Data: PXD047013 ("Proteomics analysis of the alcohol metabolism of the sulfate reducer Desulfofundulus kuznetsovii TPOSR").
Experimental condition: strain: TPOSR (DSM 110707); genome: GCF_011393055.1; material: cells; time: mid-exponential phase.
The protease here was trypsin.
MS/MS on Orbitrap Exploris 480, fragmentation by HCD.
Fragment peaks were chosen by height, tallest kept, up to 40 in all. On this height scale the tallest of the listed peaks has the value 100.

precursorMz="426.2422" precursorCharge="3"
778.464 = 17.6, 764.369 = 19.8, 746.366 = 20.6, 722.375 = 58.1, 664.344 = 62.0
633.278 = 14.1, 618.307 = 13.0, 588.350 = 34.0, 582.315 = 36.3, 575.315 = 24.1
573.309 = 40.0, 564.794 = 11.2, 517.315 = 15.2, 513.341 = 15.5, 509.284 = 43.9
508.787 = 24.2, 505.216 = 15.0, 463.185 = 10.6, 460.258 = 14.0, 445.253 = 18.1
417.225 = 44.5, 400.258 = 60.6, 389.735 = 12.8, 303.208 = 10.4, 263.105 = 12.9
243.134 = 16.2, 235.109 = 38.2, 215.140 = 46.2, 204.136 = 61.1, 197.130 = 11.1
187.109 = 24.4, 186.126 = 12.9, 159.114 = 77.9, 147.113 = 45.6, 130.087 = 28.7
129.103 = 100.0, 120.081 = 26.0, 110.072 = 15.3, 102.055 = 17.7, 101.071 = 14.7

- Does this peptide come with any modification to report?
  No reportable modification.

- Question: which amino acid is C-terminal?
  K, that is, lysine.

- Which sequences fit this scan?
  LEQQHQLPVGK [99%]

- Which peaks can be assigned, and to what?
  147.113 (y1), 204.136 (y2), 303.208 (y3), 400.258 (y4), 513.341 (y5), 778.464 (y7), 389.735 (y7++), 582.315 (y10++), 243.134 (b2), 764.369 (b6), 129.103 (y1-H2O), 130.087 (y1-NH3), 186.126 (y2-H2O), 187.109 (y2-NH3), 445.253 (y8-NH3++), 509.284 (y9-NH3++), 573.309 (y10-H2O++), 618.307 (b5-H2O), 746.366 (b6-H2O), 215.140 (a2), 197.130 (PV internal), 101.071 (immonium Q), 102.055 (immonium E), 110.072 (immonium H)

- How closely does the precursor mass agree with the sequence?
  The m/z should be 426.2385 in theory, so the error is +8.8 ppm.